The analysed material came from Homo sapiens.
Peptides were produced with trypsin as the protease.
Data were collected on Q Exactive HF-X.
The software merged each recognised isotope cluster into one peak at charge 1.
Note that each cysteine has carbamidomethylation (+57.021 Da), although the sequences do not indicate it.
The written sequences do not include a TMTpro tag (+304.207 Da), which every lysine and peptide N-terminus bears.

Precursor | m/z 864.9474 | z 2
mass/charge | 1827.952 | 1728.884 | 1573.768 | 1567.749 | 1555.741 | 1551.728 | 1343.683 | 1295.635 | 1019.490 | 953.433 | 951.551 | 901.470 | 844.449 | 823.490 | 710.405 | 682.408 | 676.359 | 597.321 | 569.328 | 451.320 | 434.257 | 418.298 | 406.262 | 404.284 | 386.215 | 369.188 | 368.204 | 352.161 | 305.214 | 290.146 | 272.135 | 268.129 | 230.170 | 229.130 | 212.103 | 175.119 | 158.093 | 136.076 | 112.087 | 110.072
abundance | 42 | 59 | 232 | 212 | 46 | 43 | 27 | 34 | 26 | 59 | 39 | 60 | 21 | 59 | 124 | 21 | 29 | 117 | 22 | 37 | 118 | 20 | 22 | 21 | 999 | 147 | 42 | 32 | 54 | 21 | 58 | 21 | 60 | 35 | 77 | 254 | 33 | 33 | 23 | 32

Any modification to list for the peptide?
None to report.

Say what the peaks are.
  112.087 Imm-R-NH3
  136.076 Imm-Y
  158.093 y1-NH3+
  175.119 y1+
  212.103 int PN
  272.135 y2-NH3+
  305.214 cleaved tag
  368.204 y3-H2O+
  369.188 y3-NH3+
  386.215 y3+
  406.262 a1+
  434.257 b1+
  569.328 a2+
  597.321 b2+
  682.408 a3+
  710.405 b3+
  823.490 b4+
  951.551 b5+
  1019.490 y8+
  1295.635 y10+
  1343.683 b8+
  1728.884 precursor+

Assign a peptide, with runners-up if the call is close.
EYLLQYNDPNR
Certainty: very high, 99%

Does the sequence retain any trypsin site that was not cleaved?
It has none.

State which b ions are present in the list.
b1, b2, b3, b4, b5 and b8.

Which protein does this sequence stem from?
NADH dehydrogenase [ubiquinone] 1 beta subcomplex subunit 4 (NDUFB4, O95168), residues 46 to 56.

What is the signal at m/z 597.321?
Ion: b2+. m/z: 597.321. Corresponds to the first 2 residues (EY), charge 1+.